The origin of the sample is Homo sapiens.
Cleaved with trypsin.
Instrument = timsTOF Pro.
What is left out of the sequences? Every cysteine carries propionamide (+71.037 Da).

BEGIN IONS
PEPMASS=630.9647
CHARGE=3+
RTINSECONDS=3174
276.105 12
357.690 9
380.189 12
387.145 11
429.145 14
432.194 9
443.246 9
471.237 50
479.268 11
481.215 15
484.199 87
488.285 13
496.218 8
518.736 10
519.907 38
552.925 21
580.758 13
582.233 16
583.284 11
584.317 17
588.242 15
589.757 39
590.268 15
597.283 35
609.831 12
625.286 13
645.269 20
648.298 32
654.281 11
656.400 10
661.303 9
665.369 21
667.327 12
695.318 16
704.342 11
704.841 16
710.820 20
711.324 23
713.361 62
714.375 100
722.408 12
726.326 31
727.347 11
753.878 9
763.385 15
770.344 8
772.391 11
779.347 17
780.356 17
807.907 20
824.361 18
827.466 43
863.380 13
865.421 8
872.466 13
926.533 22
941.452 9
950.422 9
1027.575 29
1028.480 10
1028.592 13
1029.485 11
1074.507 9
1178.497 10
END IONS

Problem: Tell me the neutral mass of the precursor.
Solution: In daltons, 1889.872, from (m/z − 1.00728) × 3.

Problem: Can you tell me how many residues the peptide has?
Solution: Number of residues: 16.

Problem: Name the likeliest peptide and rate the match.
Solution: SFVHLEPMSHELPCGH
Confidence: 99%
Close rivals: none close

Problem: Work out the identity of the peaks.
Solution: 387.145 [y3], 432.194 [y7^2], 471.237 [b4], 484.199 [y4], 552.925 [y14^3], 580.758 [y10-18^2], 582.233 [internal PMSHE], 583.284 [b10^2], 584.317 [b5], 589.757 [y10^2], 597.283 [y5], 625.286 [p-17^3], 645.269 [y11-18^2], 654.281 [y11^2], 695.318 [internal PMSHEL], 704.342 [b12^2], 704.841 [b12^2 M+1], 710.820 [y12^2], 711.324 [y12^2 M+1], 713.361 [b6], 726.326 [y6], 770.344 [y13-18^2], 779.347 [y13^2], 863.380 [y7], 941.452 [b8], 950.422 [y8], 1028.480 [b9], 1029.485 [b9 M+1], 1178.497 [y10]